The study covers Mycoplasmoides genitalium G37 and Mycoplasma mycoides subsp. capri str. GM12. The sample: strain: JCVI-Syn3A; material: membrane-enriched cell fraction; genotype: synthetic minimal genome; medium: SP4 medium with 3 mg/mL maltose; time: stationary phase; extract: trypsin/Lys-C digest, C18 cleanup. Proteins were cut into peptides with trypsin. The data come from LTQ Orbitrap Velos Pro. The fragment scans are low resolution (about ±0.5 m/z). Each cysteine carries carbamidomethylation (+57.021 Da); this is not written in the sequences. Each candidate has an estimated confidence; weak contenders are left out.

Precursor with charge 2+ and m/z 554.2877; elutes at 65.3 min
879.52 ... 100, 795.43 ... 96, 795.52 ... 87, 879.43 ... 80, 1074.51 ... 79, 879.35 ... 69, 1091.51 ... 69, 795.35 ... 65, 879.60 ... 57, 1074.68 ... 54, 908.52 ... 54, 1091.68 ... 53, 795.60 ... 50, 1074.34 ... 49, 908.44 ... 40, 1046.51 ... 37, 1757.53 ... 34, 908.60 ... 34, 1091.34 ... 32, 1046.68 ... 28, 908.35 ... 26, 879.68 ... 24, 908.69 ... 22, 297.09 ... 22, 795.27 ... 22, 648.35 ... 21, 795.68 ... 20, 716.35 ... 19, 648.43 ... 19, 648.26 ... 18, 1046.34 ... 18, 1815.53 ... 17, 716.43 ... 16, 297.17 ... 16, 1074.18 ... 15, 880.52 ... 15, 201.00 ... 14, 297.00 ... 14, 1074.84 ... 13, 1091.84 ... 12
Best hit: DIYDLNNLK
P(correct): 60%
Runners-up: none in contention
Neutral mass: 1106.561 Da
Annotated peaks: 201.00 is a(2), 716.43 is y(6), 879.52 is y(7)